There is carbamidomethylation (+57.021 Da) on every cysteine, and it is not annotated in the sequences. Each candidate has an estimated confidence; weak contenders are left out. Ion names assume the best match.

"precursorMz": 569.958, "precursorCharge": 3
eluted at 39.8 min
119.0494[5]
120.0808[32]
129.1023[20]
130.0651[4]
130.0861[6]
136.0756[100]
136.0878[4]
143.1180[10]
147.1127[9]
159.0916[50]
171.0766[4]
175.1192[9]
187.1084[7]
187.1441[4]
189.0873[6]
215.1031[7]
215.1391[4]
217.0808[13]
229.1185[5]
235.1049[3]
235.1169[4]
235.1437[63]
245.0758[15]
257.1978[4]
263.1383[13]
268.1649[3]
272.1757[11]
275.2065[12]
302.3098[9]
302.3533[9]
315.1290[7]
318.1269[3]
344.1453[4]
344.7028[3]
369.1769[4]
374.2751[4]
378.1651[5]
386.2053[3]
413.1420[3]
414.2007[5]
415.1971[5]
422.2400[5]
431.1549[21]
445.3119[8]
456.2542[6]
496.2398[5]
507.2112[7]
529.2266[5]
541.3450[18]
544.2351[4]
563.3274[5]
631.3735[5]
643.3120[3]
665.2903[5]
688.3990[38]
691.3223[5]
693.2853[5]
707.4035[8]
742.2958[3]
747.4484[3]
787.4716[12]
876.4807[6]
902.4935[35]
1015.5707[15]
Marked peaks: y1 at 147.1127, y2 at 275.2065, y3 at 374.2751, y4 at 445.3119, y6 at 631.3735, y7 at 688.3990, y7²⁺ at 344.7028, y8 at 787.4716, y9 at 902.4935, y10 at 1015.5707, b2 at 263.1383, b3 at 378.1651, b4 at 507.2112, b5 at 693.2853, y1-H2O at 129.1023, y1-NH3 at 130.0861, y2-H2O at 257.1978, a2 at 235.1437, a5 at 665.2903, int VD-CO at 187.1084, int VD at 215.1031, int DE-CO at 217.0808, int ID at 229.1185, int DE at 245.0758, int GADA at 315.1290, int VDE at 344.1453, int DEW-H2O at 413.1420, int WID at 415.1971, int DEW at 431.1549, int DEWI at 544.2351, imm(Y) at 136.0756, imm(W) at 159.0916
Call: YVDEWIDVGADAVKK (very strong)
Modifications: none | Calculated mass: 1706.8516 Da | Share of listed intensity explained: 71% | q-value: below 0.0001 | Order not shown by the fragments: Y1-V2, A10-D11

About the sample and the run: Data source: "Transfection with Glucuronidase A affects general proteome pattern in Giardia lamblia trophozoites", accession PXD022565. Organism(s): Giardia duodenalis assemblage B. Sample conditions: strain: WBC6; material: trophozoites; genotype: wild type (untransfected); medium: modified TYI-S-33. The protease used was trypsin. Instrument: Q Exactive HF, HCD.